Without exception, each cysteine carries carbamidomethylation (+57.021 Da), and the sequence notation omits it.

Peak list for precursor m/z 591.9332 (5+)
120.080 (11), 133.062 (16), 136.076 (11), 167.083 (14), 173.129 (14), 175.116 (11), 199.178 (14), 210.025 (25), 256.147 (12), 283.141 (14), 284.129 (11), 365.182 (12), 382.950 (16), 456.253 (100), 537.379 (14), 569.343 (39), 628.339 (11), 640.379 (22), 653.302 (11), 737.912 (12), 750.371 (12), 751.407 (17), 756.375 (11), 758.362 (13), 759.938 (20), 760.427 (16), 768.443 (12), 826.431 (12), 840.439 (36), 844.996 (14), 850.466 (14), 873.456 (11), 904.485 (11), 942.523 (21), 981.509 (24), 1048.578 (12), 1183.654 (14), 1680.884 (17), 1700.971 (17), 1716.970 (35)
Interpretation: ALRPPHGPPRPGALTPTPSLSSQALPSPR
Chance of being right: 90%
Alternative assignments: -
Modifications: none; Precursor error: +3.2 ppm; Matched intensity: 23%; Bond coverage: 5 of 28; Measured neutral mass: 2954.630 Da; Residues whose order the peaks leave open: A1-T15, P16-T17, P18-S22, L25-R29
Interpreted peaks: y5 = 569.343, y6 = 640.379, y7-NH3 = 751.407, b15(2+) = 759.938, y7 = 768.443, b19-NH3(2+) = 942.523, b17 = 1716.970

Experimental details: Species: Homo sapiens. The sample: strain: MDA-MB-231; material: isolated autophagosomes. Protease for the digest: trypsin. The instrument used was LTQ Orbitrap Velos.